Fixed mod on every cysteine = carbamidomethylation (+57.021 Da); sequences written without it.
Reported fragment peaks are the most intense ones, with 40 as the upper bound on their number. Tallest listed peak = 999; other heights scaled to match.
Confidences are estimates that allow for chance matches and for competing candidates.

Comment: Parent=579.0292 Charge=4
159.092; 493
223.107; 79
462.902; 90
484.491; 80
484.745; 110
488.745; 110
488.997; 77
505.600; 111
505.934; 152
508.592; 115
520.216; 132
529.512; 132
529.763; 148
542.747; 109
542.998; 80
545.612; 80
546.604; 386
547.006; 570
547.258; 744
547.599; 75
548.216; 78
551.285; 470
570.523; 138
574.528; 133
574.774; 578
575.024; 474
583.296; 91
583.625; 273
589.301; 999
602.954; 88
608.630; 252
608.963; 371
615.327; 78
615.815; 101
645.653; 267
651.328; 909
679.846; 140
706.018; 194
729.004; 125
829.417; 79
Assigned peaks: 829.417 y8 | 615.327 y11 2+ | 679.846 y12 2+ | 505.600 y13 3+ | 551.285 y14 3+ | 589.301 y15 3+ | 651.328 y16 3+ | 488.745 y16 4+ | 529.512 y17 4+ | 548.216 b4 | 484.745 y9-NH3 2+ | 520.216 a4 | 574.528 precursor-H2O 4+ | 574.774 precursor-NH3 4+ | 159.092 W immonium | 488.997 y16 4+ 13C | 505.934 y13 3+ 13C | 529.763 y17 4+ 13C | 575.024 precursor-NH3 4+ 13C
Hits: {"[Gln->pyro-Glu]-QSYWNHRELMRGEEGRPGK": "90%"}
Molecular formula: C99H149N33O30S; Calculated mass: 2312.0869 Da; Taxon: Homo sapiens; Measured neutral mass: 2312.088 Da

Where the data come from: Sample origin: Homo sapiens. The sample: strain: U2OS; treatment: hydroxyurea; time: 24 h; extract: His10-SUMO-2 conjugate purification (denaturing). Proteins were digested with trypsin. Method used for fragmentation: HCD.